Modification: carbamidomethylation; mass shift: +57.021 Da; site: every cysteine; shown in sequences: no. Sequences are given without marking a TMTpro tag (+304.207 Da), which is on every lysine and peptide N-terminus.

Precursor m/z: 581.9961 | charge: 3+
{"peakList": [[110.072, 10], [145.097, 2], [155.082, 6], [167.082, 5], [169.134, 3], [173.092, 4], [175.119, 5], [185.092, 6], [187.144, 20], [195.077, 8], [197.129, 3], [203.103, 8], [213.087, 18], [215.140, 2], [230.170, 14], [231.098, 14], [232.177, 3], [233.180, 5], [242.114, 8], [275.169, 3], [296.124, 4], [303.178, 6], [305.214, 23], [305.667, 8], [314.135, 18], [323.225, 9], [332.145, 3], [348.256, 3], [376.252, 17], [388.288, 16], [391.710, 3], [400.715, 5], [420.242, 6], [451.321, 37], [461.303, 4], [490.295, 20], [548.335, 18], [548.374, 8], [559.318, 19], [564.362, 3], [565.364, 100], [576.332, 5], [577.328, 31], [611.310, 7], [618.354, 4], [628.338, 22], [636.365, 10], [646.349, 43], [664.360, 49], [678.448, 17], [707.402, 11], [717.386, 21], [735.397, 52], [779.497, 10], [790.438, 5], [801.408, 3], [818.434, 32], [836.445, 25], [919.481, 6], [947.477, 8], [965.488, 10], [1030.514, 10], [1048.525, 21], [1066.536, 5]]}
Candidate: ANSSATETINK
Posterior probability: 99%
Also possible: n/a
Mods: only the fixed ones
Calculated mass: 1742.9660 Da
Matched intensity: 77%
Backbone bonds with an ion: 10 of 10
Organism: Homo sapiens
Residues whose order the peaks leave open: none
Assignments:
mz,ion
565.364,y2
735.397,b5
664.360,b4
646.349,b4-18
451.321,y1
818.434,b6-18
577.328,b3
836.445,b6
305.214,tag ion
1048.525,b8-18
717.386,b5-18
490.295,b2
187.144,int(TI-28)
559.318,b3-18
548.335,y2-17
213.087,int(TE-18)
314.135,int(TET-18)
678.448,y3
376.252,b1
231.098,int(TE)
707.402,a5
636.365,a4
779.497,y4
965.488,b7
947.477,b7-18
203.103,int(TE-28)
155.082,int(AT-18)
1066.536,b8
173.092,int(AT)
332.145,int(TET)
197.129,int(TI-18)
348.256,a1
145.097,int(AT-28)
215.140,int(TI)

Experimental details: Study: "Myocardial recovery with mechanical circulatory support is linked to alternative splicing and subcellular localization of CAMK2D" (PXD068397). The sample was prepared from Homo sapiens. Proteolysis was carried out with trypsin. These spectra were measured on Q Exactive HF-X. Processing: isotope clusters collapsed and converted to charge 1; other peaks left as measured.